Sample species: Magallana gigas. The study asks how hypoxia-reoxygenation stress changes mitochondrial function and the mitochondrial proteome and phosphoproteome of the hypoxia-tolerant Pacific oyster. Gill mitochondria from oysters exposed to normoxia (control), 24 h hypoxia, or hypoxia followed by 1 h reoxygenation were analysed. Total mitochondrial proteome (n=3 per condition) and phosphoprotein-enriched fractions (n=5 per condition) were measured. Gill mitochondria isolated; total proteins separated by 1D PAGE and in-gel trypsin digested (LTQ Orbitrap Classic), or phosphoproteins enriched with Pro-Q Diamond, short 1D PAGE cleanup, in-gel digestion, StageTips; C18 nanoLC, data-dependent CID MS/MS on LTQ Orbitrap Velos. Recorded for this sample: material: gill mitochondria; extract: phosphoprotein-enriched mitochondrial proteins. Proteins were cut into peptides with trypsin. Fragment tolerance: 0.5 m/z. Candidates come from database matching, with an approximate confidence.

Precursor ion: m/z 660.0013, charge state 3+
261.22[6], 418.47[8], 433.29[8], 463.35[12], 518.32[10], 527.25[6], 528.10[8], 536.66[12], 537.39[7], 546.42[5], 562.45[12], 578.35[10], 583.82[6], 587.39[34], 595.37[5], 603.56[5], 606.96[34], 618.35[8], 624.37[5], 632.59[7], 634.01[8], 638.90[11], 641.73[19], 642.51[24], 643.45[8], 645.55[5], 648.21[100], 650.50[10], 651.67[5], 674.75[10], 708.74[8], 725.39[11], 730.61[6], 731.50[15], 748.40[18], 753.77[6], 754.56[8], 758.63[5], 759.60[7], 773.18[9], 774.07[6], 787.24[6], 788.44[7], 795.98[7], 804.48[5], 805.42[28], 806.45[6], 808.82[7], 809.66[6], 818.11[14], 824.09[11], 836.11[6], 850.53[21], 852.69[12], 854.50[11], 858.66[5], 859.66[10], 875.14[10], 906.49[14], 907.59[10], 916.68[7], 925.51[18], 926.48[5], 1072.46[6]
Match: QQIELLEAFTGWETANK
Reliability: 99%
Modifications: none | Elemental formula: C89H136N22O29 | Theoretical neutral mass: 1976.9844 Da | Neutral mass: 1976.982 Da | Order not shown by the fragments: Q1-L6, N16-K17
Explained peaks:
261.22	y_2
433.29	y_4
463.35	b_8^2
518.32	y_9-18^2
527.25	y_9^2
562.45	y_5
578.35	b_10-18^2
587.39	b_10^2
595.37	b_5-17
606.96	b_11-18^2
618.35	y_11-18^2
725.39	b_6
731.50	y_13-18^2 or y_6-17
748.40	y_6
788.44	y_7-17
795.98	y_14-18^2
805.42	y_7
806.45	y_7 iso1
824.09	b_14^2
850.53	b_15-18^2
852.69	y_15-18^2
854.50	b_7
859.66	b_15^2
906.49	y_8
907.59	y_8 iso1
925.51	b_8 or y_16^2